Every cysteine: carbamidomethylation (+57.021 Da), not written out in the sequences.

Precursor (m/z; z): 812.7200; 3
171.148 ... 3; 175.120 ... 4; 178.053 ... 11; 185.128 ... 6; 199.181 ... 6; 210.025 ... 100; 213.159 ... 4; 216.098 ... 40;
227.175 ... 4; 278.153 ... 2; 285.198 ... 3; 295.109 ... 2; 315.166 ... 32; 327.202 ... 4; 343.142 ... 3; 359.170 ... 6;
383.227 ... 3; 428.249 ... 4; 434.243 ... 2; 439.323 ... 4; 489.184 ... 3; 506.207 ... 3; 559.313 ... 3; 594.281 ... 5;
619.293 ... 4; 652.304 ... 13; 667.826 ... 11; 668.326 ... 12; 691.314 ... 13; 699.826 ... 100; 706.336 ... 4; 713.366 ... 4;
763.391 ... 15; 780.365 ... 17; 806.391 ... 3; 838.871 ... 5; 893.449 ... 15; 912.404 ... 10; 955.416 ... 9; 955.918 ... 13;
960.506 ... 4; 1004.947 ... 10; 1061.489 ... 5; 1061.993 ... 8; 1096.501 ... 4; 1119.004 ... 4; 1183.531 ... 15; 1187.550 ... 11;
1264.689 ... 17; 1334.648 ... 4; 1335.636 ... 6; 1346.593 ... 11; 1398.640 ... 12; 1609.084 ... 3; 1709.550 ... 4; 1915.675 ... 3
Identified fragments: [(763.39, "y6"), (1096.50, "y9 +SDM"), (1183.53, "y10 +S"), (1346.59, "y11 +Y"), (955.42, "y17++"), (1004.95, "y18++ +V"), (1061.49, "y19++ +L"), (216.10, "b2 +TN"), (315.17, "b3 +V"), (428.25, "b4 +L"), (327.20, "NVL internal"), (955.92, "y17++ 13C"), (1061.99, "y19++ 13C")]
Ranked matches:
1. TNVLVSFGSNAYSSDMPDEFKK 90%
Modifications: none
Elemental formula: C107H162N26O37S
Theoretical neutral mass: 2435.1315 Da
Explained intensity: 27%
Backbone bonds with an ion: 8 of 21
Taxon: Caenorhabditis elegans
Observed mass: 2435.138 Da
Another precursor seems to contribute: IIPNFM[Oxidation]IQGGDFTR (2+), giving y1 175.12, b2 227.18, y6 652.30, y7 780.37, y8 893.45, y10 1187.55, y12 1398.64

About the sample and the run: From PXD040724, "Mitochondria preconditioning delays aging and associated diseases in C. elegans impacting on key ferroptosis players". Material from Caenorhabditis elegans was analysed. Sample details: material: whole worms; extract: tryptic digest of worm lysate. The enzyme used for digestion was trypsin. Acquired on Q Exactive.